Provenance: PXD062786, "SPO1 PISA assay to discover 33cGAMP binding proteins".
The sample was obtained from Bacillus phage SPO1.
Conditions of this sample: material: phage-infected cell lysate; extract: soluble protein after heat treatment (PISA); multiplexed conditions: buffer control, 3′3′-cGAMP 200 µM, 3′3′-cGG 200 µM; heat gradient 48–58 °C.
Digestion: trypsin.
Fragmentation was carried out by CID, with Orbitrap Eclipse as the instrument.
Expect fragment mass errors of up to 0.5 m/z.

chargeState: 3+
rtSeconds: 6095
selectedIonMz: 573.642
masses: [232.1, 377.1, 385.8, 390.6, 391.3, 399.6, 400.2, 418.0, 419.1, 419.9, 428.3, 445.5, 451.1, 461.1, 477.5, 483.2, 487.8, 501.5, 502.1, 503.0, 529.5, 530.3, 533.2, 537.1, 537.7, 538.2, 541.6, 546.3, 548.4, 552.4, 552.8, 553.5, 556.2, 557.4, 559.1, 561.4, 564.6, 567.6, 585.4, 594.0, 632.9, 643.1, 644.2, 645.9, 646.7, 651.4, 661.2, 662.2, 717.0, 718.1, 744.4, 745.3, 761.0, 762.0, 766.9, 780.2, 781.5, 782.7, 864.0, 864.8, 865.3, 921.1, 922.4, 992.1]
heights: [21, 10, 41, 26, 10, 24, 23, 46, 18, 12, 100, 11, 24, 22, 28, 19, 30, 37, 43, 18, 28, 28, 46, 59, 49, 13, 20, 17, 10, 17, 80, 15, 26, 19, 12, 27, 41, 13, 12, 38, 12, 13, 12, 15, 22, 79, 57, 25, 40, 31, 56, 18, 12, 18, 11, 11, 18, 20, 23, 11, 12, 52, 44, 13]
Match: [TMTpro]-GVLSHGFALDGEGR - confident, 99%
Mods: a TMTpro tag on the N-terminus
Elemental formula: C69[13C]7H120N20[15N]2O23
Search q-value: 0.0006
Stretches of unproven order: G1-S4, G11-E12, G13-R14
Marked peaks: y2 +GR at 232.1; y4 +GE at 418.0; y5 +D at 533.2; y7 +AL at 717.0; y9 +GF at 921.1; y10^2 +H at 529.5; b4 at 661.2; b5^2 +H at 399.6; b6^2 +G at 428.3; b7^2 +F at 502.1; b8^2 +A at 537.1; b9^2 +L at 594.0; b10^2 +D at 651.4; b12^2 +GE at 744.4; b3-18 at 556.2; b5-18 at 780.2; b2 or y9^2 at 461.1; parent-18^3 at 567.6; y4 isotope at 419.1; b4 isotope at 662.2